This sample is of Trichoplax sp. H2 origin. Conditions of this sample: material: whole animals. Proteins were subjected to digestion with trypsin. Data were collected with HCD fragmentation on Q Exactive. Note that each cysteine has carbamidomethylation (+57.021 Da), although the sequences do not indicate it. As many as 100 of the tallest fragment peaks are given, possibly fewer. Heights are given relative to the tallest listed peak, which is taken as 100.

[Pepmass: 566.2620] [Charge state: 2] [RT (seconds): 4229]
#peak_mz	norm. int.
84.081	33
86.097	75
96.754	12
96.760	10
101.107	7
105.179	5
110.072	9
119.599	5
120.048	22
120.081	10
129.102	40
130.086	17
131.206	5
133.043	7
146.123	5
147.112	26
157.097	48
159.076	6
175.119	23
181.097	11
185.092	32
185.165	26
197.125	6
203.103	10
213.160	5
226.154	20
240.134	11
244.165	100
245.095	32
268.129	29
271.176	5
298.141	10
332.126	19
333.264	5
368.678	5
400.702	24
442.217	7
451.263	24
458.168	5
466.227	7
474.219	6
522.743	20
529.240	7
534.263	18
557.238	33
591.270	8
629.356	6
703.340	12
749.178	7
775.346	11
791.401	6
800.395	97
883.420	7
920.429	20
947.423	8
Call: SPM[Oxidation]PEACVPK - 99%
Theoretical neutral mass: 1130.5100 Da
Mass error: -0.5 ppm
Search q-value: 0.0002
Precursor neutral mass: 1130.509 Da
Labelled peaks: y1 at 147.112, y2 at 244.165, y6 at 703.340, y7 at 800.395, y7++ at 400.702, y8 at 947.423, y8++ at 474.219, y9++ at 522.743, b2 at 185.092, b3 at 332.126, y1-H2O at 129.102, y1-NH3 at 130.086, y2-H2O at 226.154, y8-CH4SO++ at 442.217, b3-CH4SO at 268.129, a2 at 157.097, parent-CH4SO++ at 534.263, int(PEA) at 298.141, int(PEAC) at 458.168, int(PEACV) at 557.238, imm(K-NH3) at 84.081, imm(K) at 101.107, imm(C(cam)) at 133.043